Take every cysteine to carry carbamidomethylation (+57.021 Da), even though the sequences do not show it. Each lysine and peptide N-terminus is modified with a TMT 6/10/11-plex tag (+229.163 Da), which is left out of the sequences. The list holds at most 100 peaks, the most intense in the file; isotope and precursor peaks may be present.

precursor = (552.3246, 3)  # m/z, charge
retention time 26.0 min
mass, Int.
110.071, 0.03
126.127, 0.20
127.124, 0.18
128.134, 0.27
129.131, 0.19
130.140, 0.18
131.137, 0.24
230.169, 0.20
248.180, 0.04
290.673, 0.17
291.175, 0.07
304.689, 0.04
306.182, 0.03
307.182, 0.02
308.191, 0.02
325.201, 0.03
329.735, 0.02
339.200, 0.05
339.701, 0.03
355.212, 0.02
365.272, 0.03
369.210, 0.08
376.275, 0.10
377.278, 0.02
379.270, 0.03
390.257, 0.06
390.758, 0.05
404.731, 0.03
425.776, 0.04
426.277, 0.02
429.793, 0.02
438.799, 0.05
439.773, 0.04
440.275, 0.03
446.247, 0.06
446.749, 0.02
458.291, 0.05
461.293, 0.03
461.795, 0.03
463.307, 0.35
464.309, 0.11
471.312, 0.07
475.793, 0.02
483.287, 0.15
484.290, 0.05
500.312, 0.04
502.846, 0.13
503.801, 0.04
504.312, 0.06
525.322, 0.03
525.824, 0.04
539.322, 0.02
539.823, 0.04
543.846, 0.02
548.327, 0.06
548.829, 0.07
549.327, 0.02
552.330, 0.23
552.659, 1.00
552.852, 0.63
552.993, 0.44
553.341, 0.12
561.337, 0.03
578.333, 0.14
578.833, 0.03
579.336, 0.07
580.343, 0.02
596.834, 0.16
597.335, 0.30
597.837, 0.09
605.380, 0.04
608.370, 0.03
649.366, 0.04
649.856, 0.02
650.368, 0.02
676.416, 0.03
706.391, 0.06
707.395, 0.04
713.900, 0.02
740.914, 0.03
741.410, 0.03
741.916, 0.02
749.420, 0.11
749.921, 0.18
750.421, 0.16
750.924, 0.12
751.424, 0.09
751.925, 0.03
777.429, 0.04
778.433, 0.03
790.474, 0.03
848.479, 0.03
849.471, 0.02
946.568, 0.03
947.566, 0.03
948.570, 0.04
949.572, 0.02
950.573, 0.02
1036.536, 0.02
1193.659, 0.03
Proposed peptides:
1. NRPPLAAGAN[Deamidated]SK	almost certain, 99%
Chemical formula: C66[13C]8H125N19[15N]2O21
Calculated monoisotopic mass: 1653.9568 Da
Precursor mass error: -2.9 ppm
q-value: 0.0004
Fragment annotation: 126.127 = tag reporter, 127.124 = tag reporter, 128.134 = tag reporter, 129.131 = tag reporter, 130.140 = tag reporter, 131.137 = tag reporter, 230.169 = whole tag, 290.673 = b3-NH3^2, 291.175 = b3-NH3^2+i, 339.200 = b4-NH3^2, 339.701 = b4-NH3^2+i, 376.275 = y1, 377.278 = y1+i, 439.773 = b6^2, 440.275 = b6^2+i, 463.307 = y2, 464.309 = y2+i, 483.287 = b2-NH3, 484.290 = b2-NH3+i, 500.312 = b2, 503.801 = b8^2, 539.322 = b9^2, 578.333 = y3, 579.336 = y3+i, 580.343 = y3+2i, 596.834 = b10^2, 649.366 = y4, 650.368 = y4+i, 706.391 = y5, 707.395 = y5+i, 777.429 = y6, 778.433 = y6+i, 790.474 = b5-NH3

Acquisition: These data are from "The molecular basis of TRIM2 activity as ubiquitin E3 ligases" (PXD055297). Organisms in this study: Homo sapiens and Mus musculus. The sample: method: TMT isobaric labelling, high pH reversed-phase fractionation, nanoLC-MS/MS DDA; fraction: fraction 11. Protease: trypsin. Fragmented using HCD.